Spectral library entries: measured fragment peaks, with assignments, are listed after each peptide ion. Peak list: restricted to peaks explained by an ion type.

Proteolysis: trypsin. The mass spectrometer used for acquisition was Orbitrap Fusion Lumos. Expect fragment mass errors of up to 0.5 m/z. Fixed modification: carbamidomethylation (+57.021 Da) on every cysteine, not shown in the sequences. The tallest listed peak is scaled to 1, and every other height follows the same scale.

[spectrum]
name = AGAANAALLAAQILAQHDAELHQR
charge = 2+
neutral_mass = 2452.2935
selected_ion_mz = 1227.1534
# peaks
175.2/0.392 [y1]
271.3/0.229 [b4]
303.3/0.296 [y2]
368.2/0.259 [b5-17]
385.3/0.253 [b5]
439.1/0.385 [b6-17]
440.4/0.628 [y3]
441.4/0.169 [y3 iso1]
456.3/0.214 [b6]
510.2/0.483 [b7-17]
511.2/0.167 [b7-17 iso1]
527.3/0.430 [b7]
553.4/0.369 [y4]
612.3/0.182 [a8]
623.4/0.474 [b8-17]
624.2/0.151 [b8-17 iso1]
640.3/0.566 [b8]
641.4/0.224 [b8 iso1]
682.4/0.222 [y5]
736.4/0.271 [y6-17 or b9-17]
753.4/1.000 [y6 or b9]
807.4/0.183 [b10-17]
824.6/0.193 [b10]
868.4/0.285 [y7]
869.4/0.146 [y7 iso1]
895.5/0.192 [b11]
1005.5/0.375 [y8]
1023.7/0.154 [b12]
1133.7/0.155 [y9]
1204.7/0.169 [y10]
1431.8/0.155 [b16-17]
Probability correct: 99%

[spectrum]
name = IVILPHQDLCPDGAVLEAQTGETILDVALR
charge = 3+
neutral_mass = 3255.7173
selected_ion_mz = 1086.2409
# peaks
175.1/0.268 [y1]
185.2/0.512 [a2]
213.2/1.000 [b2]
288.3/0.521 [y2]
326.3/0.437 [b3]
341.3/0.438 [y3-18]
359.2/0.512 [y3]
458.3/0.624 [y4]
573.3/0.676 [y5]
686.4/0.366 [y6]
730.0/0.312 [b13^2+]
765.7/0.377 [b14^2+]
799.5/0.401 [y7]
864.4/0.235 [y16^2+]
1029.5/0.325 [y9]
1034.7/0.249 [y20^2+]
1187.6/0.274 [y11]
1189.7/0.399 [b10]
1190.6/0.339 [b10 iso1]
Probability correct: 99%

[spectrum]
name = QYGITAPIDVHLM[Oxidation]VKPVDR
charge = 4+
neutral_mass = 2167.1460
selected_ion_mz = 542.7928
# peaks
175.2/0.135 [y1]
486.4/0.195 [y4]
512.6/1.000 [y13^3+]
556.0/0.170 [y9^2+]
598.4/0.079 [b11^2+]
605.4/0.124 [y10^2+]
614.5/0.054 [y5]
616.4/0.130 [b6-18]
617.4/0.042 [b6-18 iso1]
663.0/0.465 [y11^2+]
713.5/0.047 [y6]
719.5/0.210 [y12^2+ or b13-18^2+]
728.5/0.049 [b13^2+]
768.2/0.564 [y13^2+]
803.6/0.063 [y14^2+]
853.9/0.046 [y15^2+]
Probability correct: 99%